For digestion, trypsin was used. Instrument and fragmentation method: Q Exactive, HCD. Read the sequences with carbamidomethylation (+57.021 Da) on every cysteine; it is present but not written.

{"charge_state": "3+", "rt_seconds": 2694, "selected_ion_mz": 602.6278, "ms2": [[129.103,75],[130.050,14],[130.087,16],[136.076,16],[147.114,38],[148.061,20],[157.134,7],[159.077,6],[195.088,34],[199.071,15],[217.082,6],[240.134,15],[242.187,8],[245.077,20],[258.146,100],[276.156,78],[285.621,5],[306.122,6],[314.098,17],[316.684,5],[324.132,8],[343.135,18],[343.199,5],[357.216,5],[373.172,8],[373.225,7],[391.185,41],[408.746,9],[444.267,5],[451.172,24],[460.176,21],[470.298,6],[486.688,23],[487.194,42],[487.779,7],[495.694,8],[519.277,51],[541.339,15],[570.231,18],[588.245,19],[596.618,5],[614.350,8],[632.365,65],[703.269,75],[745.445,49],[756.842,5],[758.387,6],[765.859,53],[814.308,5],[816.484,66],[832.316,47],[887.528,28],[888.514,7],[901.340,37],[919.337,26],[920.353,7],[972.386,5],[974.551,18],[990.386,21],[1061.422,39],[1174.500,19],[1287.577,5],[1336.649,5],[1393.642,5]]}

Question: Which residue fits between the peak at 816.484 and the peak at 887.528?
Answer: A gap of 71.044 fits alanine (A), residue mass 71.037.

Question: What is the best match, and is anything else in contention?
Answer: HGEYTDESAALIKDEK
Chance of being right: 0.99

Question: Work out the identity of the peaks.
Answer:
| m/z | ion |
|---|---|
| 129.103 | y1-H2O |
| 130.087 | y1-NH3 |
| 136.076 | imm(Y) |
| 147.114 | y1 |
| 159.077 | internal SA |
| 195.088 | b2 |
| 199.071 | internal TD-H2O |
| 217.082 | internal TD |
| 242.187 | internal IK |
| 245.077 | internal DE |
| 258.146 | y2-H2O |
| 276.156 | y2 |
| 285.621 | b5-H2O++ |
| 306.122 | b3-H2O |
| 316.684 | y5++ |
| 324.132 | b3 |
| 343.135 | b6-H2O++ |
| 343.199 | internal SAAL |
| 357.216 | internal IKD |
| 373.172 | y3-H2O |
| 373.225 | y6++ |
| 391.185 | y3 |
| 408.746 | y7++ |
| 444.267 | y8++ |
| 451.172 | b8-H2O++ |
| 460.176 | b8++ |
| 470.298 | internal LIKD |
| 486.688 | b9-H2O++ |
| 487.194 | b4 |
| 487.779 | y9++ |
| 495.694 | b9++ |
| 519.277 | y4 |
| 570.231 | b5-H2O |
| 588.245 | b5 |
| 596.618 | parent-H2O+++ |
| 614.350 | y5-H2O |
| 632.365 | y5 |
| 703.269 | b6 |
| 745.445 | y6 |
| 756.842 | b14-H2O++ |
| 765.859 | b14++ |
| 814.308 | b7-H2O |
| 816.484 | y7 |
| 832.316 | b7 |
| 887.528 | y8 |
| 901.340 | b8-H2O |
| 919.337 | b8 |
| 972.386 | b9-H2O |
| 974.551 | y9 |
| 990.386 | b9 |
| 1061.422 | b10 |
| 1174.500 | b11 |
| 1287.577 | b12 |

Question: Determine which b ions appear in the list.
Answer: b2, b3, b4, b5, b6, b7, b8, b9, b10, b11, b12 and b14.

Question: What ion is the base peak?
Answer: The ion at m/z 258.146 is y2-H2O, corresponding to the last 2 residues (EK), charge 1+ after loss of water.

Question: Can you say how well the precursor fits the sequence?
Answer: The deviation from the calculated m/z of 602.6233 is +7.5 ppm.